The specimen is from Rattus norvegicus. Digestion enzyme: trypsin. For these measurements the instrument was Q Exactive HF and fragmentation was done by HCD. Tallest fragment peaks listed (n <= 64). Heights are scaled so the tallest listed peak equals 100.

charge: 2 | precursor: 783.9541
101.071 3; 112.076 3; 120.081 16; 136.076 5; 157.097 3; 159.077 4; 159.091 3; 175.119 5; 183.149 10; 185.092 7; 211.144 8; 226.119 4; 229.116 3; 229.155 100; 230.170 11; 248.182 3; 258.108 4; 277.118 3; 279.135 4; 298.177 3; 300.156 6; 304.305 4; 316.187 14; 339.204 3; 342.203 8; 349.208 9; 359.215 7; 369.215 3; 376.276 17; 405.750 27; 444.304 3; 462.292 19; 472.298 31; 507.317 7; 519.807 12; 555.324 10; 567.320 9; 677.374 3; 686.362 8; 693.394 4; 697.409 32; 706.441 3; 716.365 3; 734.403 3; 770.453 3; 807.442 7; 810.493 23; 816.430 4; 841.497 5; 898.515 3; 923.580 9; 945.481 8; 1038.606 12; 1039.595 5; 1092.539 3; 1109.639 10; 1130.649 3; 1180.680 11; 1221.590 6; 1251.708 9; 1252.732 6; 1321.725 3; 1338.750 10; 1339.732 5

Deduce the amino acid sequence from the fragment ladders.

The 2+ precursor at m/z 783.9541 corresponds to a neutral mass of 1565.894 Da.

For the b series, read from the N-terminus and start from a proton (1.007):
b1 359.215: +358.208 = E with the terminal +229.16
b2 472.298: +113.083 = L/I
b4 697.409: +225.111 = tentatively P + Q, order unknown
b5 810.493: +113.084 = L/I
b6 923.580: +113.087 = L/I
b7 1038.606: +115.026 = D
b8 1109.639: +71.033 = A
b9 1180.680: +71.041 = A
b10 1251.708: +71.028 = A
b11 1338.750: +87.042 = S
Last b ion to whole peptide (MH+, less water): 210.14 = tentatively L/I + P, order unknown

These singly charged ions give only part of the sequence: [+229.1629]-EL{225.111}LLDAAAS{210.14}. Any L could be I.

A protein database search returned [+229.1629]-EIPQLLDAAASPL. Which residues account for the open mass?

- PQ: calculated 225.111, observed 225.111
- PL: calculated 210.137, observed 210.14
Calculated mass 1565.887 Da; observed 1565.894 Da.

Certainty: 0.99
Ion assignments: 101.071: imm Q, 157.097: internal SP-CO, 159.077: internal AS, 185.092: internal SP, 211.144: y2-H2O, 226.119: internal PQ, 229.155: y2, 230.170: whole tag, 258.108: internal DAA, 298.177: y3-H2O, 300.156: internal LDA, 316.187: y3, 339.204: internal IPQ, 342.203: internal LLD, 359.215: b1, 369.215: y4-H2O, 444.304: a2, 472.298: b2, 697.409: b4, 810.493: b5, 923.580: b6, 1038.606: b7, 1109.639: b8, 1180.680: b9, 1251.708: b10, 1321.725: b11-NH3, 1338.750: b11